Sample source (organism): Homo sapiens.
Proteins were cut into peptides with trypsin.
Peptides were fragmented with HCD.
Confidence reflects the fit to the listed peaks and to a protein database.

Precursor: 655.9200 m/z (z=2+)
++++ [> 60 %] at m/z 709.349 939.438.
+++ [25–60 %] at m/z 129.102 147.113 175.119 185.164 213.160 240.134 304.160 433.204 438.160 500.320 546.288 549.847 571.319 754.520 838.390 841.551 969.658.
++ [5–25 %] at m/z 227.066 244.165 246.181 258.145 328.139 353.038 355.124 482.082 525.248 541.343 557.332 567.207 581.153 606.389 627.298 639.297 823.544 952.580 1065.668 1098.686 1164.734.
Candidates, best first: {"VLEKSPGKLLVK": "90%"}
Modified residues: none | Chemical formula: C61H111N15O16 | Theoretical neutral mass: 1309.8333 Da | Precursor mass error: -6.0 ppm | Protein match: Methyl-CpG-binding protein 2 (MECP2, P51608) | Position in protein: 212-223 | Protein's organism: Homo sapiens | Precursor neutral mass: 1309.825 Da
Marked peaks: 129.102: y_1-H2O, 147.113: y_1, 185.164: a_2, 213.160: b_2, 246.181: y_2, 549.847: y_10^2, 557.332: b_5, 606.389: y_11^2, 754.520: y_7, 823.544: y_8-H2O, 841.551: y_8, 952.580: b_9, 1065.668: b_10, 1098.686: y_10, 1164.734: b_11